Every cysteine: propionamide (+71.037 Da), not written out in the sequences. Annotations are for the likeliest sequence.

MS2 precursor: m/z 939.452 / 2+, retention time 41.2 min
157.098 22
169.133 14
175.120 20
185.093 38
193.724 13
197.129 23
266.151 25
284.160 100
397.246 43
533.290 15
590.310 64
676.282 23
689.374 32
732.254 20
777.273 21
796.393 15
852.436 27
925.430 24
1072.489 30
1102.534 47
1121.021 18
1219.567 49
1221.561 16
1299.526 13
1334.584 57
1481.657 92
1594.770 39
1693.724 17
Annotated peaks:
  175.120 y1+
  796.393 y6+
  925.430 y7+
  1072.489 y8+
  1219.567 y9+
  1334.584 y10+
  1481.657 y11+
  1594.770 y12+
  185.093 b2+
  284.160 b3+
  397.246 b4+
  266.151 b3-H2O+
  157.098 a2+
  169.133 int PV-CO
  197.129 int PV
First choice: SPVLFDFFEDTELYR
Assignment confidence: 99%
Also possible: none close
Mods: none
Elemental formula: C89H124N18O27
Calculated mass: 1876.8883 Da
Bond coverage: 9 of 14
Neutral mass: 1876.889 Da
Termini: one end was not made by the enzyme
Stretches of unproven order: S1-P2, D10-Y14

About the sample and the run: Cleaved with trypsin. The instrument in this experiment was Orbitrap Exploris 240; ions were fragmented by HCD.